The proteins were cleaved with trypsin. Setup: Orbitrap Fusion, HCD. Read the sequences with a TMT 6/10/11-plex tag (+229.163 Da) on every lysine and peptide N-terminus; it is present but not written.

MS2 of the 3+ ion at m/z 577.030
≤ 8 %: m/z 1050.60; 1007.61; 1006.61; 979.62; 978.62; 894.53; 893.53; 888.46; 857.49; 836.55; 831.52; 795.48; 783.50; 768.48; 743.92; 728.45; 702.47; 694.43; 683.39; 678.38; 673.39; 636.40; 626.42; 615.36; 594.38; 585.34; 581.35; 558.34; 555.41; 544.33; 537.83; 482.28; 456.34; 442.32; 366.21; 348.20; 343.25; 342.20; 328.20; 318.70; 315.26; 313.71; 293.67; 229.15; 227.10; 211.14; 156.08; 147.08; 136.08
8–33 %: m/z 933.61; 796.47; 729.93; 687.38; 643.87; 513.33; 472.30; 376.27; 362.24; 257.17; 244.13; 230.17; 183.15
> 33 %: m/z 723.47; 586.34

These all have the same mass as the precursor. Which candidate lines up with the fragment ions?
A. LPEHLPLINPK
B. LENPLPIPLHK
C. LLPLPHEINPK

B fits best.

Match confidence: 0.99
Assignments:
376.27: y1
513.33: y2
257.17: y2 2+
626.42: y3
313.71: y3 2+
723.47: y4
362.24: y4 2+
836.55: y5
933.61: y6
343.25: b1
472.30: b2
586.34: b3
683.39: b4
796.47: b5
893.53: b6
1006.61: b7
315.26: a1
558.34: a3
768.48: a5
978.62: a7
183.15: internal PL-CO
211.14: internal PL
348.20: internal PLH
230.17: cleaved tag
894.53: b6 isotope
979.62: a7 isotope